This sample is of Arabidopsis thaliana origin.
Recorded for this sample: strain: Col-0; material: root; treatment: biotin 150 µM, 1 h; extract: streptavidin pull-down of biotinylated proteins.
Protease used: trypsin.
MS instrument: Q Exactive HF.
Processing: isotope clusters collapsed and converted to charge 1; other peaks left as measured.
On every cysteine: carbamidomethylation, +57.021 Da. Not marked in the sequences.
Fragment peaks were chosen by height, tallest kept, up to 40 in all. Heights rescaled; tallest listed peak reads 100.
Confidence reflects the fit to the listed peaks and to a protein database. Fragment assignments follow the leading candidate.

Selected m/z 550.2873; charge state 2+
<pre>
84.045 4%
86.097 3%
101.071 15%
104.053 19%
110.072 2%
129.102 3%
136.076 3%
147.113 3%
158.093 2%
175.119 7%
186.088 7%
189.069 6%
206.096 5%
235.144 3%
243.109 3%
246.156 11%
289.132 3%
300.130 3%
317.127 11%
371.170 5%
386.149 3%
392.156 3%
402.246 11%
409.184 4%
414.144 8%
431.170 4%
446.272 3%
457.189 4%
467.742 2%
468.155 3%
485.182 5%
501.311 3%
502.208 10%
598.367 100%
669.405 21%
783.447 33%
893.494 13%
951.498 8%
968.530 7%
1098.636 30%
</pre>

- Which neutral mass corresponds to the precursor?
  1098.560 Da, where the mass equals 2 times (m/z − 1.00728).

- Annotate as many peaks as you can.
  175.119	y1
246.156	y2
402.246	y4
501.311	y5
598.367	y6
669.405	y7
783.447	y8
968.530	y10
189.069	b2
317.127	b3
431.170	b4
502.208	b5
158.093	y1-NH3
951.498	y10-NH3
414.144	b4-NH3
485.182	b5-NH3
289.132	a3
186.088	int GQ
243.109	int QN
300.130	int GQN
371.170	int GQNA
84.045	Imm-Q-NH3
101.071	Imm-Q
104.053	Imm-M

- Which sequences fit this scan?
    MGQNAPVGVAR - almost certain, 99%

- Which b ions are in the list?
  b2, b3, b4 and b5.

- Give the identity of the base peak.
  The m/z 598.367 peak is y6, meaning the last 6 residues (PVGVAR), charge 1+.

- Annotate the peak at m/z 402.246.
  Identity of m/z 402.246: y4 - the last 4 residues (GVAR), charge 1+.

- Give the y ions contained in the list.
  y1, y2, y4, y5, y6, y7, y8 and y10.